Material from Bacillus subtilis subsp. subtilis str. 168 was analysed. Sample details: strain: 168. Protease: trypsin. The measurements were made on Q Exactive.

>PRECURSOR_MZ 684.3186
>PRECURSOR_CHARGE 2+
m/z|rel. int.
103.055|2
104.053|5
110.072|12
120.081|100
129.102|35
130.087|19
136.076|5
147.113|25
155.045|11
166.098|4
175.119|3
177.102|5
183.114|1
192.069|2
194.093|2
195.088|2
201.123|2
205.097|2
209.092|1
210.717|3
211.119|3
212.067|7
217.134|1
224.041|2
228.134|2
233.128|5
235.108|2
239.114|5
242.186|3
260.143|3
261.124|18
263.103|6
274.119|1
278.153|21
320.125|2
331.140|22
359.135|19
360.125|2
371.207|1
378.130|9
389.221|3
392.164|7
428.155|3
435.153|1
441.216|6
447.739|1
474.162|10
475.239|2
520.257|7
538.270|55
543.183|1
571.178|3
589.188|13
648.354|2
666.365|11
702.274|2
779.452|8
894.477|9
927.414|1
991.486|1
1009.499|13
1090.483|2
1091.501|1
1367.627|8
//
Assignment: GN[Ammonia-loss]GFDDLKPYMK, 75% or other, 25%
Observed mass: 1366.623 Da
Marked peaks: 104.053: Imm-M, 120.081: Imm-F, 129.102: y1-H2O, 130.087: y1-NH3, 136.076: Imm-Y, 147.113: y1, 155.045: b2, 177.102: int GF-CO, 205.097: int GF, 212.067: b3, 235.108: int FD-CO, 242.186: int LK, 260.143: y2-H2O, 261.124: y2-NH3, 263.103: int FD, 278.153: y2, 320.125: int GFD, 331.140: a4, 359.135: b4, 378.130: int FDD, 389.221: int KPY, 392.164: int PYM, 435.153: int GFDD, 441.216: y3, 447.739: y7^2, 474.162: b5, 520.257: y4-H2O, 538.270: y4, 571.178: b6-H2O, 589.188: b6, 666.365: y5, 702.274: b7, 779.452: y6, 894.477: y7, 927.414: b9, 991.486: y8-H2O, 1009.499: y8, 1090.483: b10, 1367.627: precursor